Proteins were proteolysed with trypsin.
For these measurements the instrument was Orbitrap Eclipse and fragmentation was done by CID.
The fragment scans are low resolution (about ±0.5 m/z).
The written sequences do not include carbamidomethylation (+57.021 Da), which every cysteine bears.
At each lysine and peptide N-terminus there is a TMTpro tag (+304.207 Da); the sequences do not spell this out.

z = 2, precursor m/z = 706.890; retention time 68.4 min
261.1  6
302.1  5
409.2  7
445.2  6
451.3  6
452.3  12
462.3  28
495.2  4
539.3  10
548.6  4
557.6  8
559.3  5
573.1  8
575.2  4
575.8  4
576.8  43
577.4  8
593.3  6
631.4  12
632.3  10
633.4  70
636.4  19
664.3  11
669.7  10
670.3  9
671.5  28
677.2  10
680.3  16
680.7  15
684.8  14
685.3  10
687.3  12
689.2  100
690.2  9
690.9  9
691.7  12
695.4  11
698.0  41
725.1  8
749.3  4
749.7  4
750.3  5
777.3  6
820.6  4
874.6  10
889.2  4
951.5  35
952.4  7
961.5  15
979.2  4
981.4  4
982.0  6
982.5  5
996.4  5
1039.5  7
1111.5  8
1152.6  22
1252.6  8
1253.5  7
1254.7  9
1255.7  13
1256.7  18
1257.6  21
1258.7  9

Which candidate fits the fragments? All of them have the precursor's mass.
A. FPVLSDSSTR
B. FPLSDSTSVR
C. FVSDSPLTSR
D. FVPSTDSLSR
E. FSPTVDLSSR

E fits best. How many b and y ions match? 2 for A, 6 for B, 3 for C, 5 for D and 9 for E.

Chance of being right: 99%
What each peak is: y4-NH3 445.2, b1 452.3, y4 462.3, b2 539.3, y5-H2O 559.3, y5 577.4, b3 636.4, parent-H2O^2+ 698.0, y7 777.3, y8 874.6, b6 951.5, b6 isotope 952.4, y9 961.5